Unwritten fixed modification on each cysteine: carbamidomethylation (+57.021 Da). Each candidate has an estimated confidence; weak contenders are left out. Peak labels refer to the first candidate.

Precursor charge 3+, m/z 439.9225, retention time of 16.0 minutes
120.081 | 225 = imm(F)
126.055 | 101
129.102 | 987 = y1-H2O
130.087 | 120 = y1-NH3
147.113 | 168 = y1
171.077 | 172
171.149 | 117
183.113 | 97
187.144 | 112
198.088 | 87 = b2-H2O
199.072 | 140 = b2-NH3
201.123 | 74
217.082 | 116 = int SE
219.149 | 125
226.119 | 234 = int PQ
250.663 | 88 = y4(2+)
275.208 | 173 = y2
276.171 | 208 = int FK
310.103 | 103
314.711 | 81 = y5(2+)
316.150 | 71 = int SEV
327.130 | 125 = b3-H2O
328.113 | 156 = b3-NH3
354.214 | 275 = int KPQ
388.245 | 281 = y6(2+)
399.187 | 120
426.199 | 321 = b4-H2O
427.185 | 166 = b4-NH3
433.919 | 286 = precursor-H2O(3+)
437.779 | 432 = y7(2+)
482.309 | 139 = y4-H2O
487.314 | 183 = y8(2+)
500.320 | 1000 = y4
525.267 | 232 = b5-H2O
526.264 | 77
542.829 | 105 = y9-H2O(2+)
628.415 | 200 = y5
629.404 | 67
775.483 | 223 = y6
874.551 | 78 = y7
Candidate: QSEVVFKPQKK
Confidence: 99%
Alternative assignments: nothing close
Modifications: none; Formula: C60H100N16O17; Calculated mass: 1316.7452 Da; Precursor error: +0.3 ppm; Bonds covered: 7 of 10

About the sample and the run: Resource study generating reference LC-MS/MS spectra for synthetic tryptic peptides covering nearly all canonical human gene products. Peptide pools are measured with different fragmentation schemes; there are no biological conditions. The sample: run type: standard. Fragmentation used: HCD. Sample: chemically synthesised peptides.